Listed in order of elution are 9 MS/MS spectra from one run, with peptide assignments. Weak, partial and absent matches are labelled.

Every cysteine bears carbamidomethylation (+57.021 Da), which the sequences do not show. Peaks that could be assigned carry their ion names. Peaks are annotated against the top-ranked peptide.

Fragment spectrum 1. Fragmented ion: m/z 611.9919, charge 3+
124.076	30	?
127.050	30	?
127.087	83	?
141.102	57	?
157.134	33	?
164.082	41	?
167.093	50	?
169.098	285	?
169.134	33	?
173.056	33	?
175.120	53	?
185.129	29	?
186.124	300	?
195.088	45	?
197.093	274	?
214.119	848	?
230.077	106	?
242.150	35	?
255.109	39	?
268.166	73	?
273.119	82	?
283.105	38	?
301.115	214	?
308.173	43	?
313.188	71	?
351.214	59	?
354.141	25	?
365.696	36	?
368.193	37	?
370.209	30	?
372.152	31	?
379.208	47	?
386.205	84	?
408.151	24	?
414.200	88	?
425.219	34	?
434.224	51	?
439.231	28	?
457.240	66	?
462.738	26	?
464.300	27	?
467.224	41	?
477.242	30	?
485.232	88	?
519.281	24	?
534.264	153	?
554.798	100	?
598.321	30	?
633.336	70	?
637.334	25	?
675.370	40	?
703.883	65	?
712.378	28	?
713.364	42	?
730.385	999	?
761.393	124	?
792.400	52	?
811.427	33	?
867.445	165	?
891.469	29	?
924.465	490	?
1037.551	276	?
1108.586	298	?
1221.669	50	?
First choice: no confident match
Measured neutral mass: 1832.954 Da

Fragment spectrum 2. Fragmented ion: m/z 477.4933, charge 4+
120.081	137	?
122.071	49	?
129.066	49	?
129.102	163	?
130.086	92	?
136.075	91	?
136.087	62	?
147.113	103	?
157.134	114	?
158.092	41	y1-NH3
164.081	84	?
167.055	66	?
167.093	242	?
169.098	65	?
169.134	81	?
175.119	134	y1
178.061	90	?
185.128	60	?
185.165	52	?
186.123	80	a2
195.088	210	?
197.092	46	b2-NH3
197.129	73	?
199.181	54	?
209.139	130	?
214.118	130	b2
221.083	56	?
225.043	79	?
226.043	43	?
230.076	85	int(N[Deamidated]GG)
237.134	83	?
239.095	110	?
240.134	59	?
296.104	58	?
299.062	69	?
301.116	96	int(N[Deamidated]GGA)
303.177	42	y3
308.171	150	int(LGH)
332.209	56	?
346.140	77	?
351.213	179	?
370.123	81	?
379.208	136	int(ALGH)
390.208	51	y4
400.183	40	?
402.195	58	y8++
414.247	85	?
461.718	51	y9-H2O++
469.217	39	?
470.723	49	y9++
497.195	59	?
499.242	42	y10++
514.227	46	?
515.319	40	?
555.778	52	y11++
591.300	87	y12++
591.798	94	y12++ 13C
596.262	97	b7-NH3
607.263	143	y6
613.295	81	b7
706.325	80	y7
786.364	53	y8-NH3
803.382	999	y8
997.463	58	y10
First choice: VNVN[Deamidated]GGAIALGHPVGCSGAR
Certainty: good
Modifications: deamidation on N4 | Formula: C79H131N27O26S | Calculated monoisotopic mass: 1905.9479 Da | Measured neutral mass: 1905.944 Da | Order taken from the database: V1-N2, V3-A7, G15-C16, G18-A19

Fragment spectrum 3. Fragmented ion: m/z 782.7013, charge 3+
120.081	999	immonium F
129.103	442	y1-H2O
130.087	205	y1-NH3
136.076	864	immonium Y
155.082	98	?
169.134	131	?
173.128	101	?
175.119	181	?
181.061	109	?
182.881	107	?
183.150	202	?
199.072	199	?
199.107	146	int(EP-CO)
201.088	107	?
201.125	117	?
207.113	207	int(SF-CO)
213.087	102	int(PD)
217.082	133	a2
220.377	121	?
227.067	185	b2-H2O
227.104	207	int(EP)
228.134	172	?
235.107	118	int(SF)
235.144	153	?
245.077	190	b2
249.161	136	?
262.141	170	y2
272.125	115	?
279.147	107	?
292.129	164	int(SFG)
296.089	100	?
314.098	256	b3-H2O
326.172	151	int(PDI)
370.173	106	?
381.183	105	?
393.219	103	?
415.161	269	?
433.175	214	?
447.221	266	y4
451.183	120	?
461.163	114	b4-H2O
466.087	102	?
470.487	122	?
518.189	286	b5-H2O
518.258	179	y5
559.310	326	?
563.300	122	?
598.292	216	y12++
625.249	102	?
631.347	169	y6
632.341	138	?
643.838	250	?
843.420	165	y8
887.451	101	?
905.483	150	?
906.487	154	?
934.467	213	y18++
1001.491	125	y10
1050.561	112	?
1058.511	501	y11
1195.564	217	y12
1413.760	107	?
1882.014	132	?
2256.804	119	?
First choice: EDSFGLYEPIHGSAPDIAGQN[Deamidated]K
Certainty: good
Modifications: deamidation on N21 | Formula: C103H152N26O37 | Calculated monoisotopic mass: 2345.0812 Da | Measured neutral mass: 2345.082 Da | Order taken from the database: E1-D2, S3-F4, G5-I10, S13-A14, P15-D16, G19-Q20, N21-K22

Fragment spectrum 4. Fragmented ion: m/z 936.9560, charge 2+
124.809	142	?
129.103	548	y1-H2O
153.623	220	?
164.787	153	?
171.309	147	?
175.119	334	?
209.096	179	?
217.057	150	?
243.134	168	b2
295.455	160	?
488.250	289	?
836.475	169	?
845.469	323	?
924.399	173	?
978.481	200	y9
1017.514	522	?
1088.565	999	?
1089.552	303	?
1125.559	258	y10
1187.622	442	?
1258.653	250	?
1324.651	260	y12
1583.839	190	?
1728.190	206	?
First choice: ELASFAQFGSDLDKESK selected as M+1
Certainty: good
Modifications: none | Formula: C82H126N20O30 | Calculated monoisotopic mass: 1870.8949 Da | Measured neutral mass: 1871.897 Da (M+1 peak) | Order taken from the database: E1-L2, A3-F5, A6-Q7, G9-K17

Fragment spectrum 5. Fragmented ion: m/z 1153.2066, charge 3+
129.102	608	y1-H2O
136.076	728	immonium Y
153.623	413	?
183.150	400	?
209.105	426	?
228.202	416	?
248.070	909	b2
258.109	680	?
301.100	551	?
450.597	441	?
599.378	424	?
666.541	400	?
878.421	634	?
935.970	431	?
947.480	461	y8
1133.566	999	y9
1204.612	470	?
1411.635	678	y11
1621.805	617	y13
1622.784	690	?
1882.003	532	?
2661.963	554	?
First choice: SCTSSSTILSAHTSLCAAPIYDWGTEEQKQK selected as M+1
Certainty: tentative
Measured neutral mass: 3456.598 Da (M+1 peak)

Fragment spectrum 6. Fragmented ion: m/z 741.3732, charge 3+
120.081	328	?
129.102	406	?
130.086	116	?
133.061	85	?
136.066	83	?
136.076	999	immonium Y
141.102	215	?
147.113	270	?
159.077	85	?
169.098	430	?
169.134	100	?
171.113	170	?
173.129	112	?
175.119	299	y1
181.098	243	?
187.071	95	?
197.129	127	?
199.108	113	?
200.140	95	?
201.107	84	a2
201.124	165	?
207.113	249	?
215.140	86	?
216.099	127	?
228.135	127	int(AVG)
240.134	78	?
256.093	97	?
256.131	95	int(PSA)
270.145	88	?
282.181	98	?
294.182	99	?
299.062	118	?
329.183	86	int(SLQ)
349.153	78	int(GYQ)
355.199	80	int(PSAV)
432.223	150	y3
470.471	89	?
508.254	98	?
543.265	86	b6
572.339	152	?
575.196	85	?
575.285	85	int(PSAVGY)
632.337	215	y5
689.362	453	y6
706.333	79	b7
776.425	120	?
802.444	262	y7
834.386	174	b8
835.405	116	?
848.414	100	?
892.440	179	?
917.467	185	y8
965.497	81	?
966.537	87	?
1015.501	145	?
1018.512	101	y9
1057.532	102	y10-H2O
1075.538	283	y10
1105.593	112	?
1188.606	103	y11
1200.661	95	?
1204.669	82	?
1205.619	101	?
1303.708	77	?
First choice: MPSAVGYQPTLGTDLGSLQER selected as M+2
Certainty: firm
Modifications: none | Formula: C95H154N26O33S | Calculated monoisotopic mass: 2219.0892 Da | Measured neutral mass: 2221.098 Da (M+2 peak) | Order taken from the database: M1-G6, P9-T10, S17-L18, Q19-E20

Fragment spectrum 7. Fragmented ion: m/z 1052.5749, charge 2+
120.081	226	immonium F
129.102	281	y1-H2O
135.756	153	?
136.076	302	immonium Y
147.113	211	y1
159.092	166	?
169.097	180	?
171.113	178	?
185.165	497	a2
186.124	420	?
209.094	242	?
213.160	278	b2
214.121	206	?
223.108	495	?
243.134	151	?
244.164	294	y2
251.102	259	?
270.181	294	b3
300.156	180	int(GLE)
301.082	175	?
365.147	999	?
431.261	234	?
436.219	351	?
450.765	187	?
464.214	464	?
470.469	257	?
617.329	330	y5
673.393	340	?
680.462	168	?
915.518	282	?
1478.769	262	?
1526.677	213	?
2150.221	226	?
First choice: VLGLELGADDYIVKPFEPK selected as M+1
Certainty: good
Modifications: none | Formula: C99H155N21O29 | Calculated monoisotopic mass: 2102.1300 Da | Measured neutral mass: 2103.135 Da (M+1 peak) | Order taken from the database: V1-L2, L4-K14, P15-E17

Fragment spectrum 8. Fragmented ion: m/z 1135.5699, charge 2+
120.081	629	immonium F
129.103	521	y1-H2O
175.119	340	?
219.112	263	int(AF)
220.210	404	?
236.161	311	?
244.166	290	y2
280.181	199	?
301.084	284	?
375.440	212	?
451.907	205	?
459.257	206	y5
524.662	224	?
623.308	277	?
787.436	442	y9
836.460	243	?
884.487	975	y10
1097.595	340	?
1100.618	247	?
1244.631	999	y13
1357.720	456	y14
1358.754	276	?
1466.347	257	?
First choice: SGISSFDAFISCLPAGTVSGAPK selected as M+1
Certainty: good
Modifications: only the fixed ones | Formula: C100H157N25O33S | Calculated monoisotopic mass: 2268.1096 Da | Measured neutral mass: 2269.125 Da (M+1 peak) | Order taken from the database: S1-F9, S11-L13, A15-V18, S19-A21, P22-K23

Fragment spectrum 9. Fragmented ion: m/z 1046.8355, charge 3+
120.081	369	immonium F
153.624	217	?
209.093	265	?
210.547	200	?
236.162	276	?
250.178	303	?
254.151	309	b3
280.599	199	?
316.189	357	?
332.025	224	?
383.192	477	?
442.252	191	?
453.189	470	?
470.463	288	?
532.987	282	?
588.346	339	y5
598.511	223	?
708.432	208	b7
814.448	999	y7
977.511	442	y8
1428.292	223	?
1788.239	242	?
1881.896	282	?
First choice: GPVLIDIPTDIMEEDMDFQYPESVNIR selected as M+2
Certainty: tentative
Measured neutral mass: 3137.485 Da (M+2 peak)

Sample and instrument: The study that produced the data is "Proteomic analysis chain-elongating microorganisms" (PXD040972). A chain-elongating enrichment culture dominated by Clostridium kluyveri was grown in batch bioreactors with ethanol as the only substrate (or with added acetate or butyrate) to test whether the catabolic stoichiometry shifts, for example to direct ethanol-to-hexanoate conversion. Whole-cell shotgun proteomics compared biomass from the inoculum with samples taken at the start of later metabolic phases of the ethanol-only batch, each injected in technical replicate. The sample: organism: Clostridium kluyveri-dominated enrichment culture; material: cell pellet; medium: mineral medium. The proteins underwent trypsin digestion. Instrument and fragmentation method: Q Exactive, HCD.